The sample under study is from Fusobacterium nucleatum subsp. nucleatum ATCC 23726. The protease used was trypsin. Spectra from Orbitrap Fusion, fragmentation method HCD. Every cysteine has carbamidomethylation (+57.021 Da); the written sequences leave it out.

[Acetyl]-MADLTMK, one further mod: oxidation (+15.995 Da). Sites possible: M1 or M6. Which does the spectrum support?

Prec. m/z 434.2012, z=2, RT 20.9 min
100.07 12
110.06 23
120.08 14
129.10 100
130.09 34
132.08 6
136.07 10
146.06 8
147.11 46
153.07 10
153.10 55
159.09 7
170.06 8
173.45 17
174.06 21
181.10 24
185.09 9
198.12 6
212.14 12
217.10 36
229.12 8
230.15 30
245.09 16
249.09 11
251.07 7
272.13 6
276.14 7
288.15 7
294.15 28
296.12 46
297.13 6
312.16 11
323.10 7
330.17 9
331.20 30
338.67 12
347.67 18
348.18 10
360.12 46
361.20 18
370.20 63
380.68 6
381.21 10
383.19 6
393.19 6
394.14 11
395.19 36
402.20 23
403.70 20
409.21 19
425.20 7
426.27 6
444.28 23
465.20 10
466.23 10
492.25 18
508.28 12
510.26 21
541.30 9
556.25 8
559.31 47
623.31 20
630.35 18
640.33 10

Assigned site M6: [Acetyl]-MADLTM[Oxidation]K. Localization to M6 is in line with y2+ at 294.15, b3+ at 360.12 and y3+ at 395.19; localization to M1 is not.

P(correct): 90%
What each peak is: y1-H2O+ = 129.10 | y1-NH3+ = 130.09 | a1+ = 146.06 | y1+ = 147.11 | b1+ = 174.06 | a2+ = 217.10 | y2-CH4SO+ = 230.15 | b2+ = 245.09 | y2-H2O+ = 276.14 | y2+ = 294.15 | y5++ = 312.16 | int DLT = 330.17 | y3-CH4SO+ = 331.20 | y6-H2O++ = 338.67 | y6++ = 347.67 | b3+ = 360.12 | y3+ = 395.19 | prec-CH4SO++ = 402.20 | prec-H2O++ = 425.20 | y4-CH4SO+ = 444.28 | y4+ = 508.28 | b5-H2O+ = 556.25 | y5-CH4SO+ = 559.31 | y5+ = 623.31 | y6-CH4SO+ = 630.35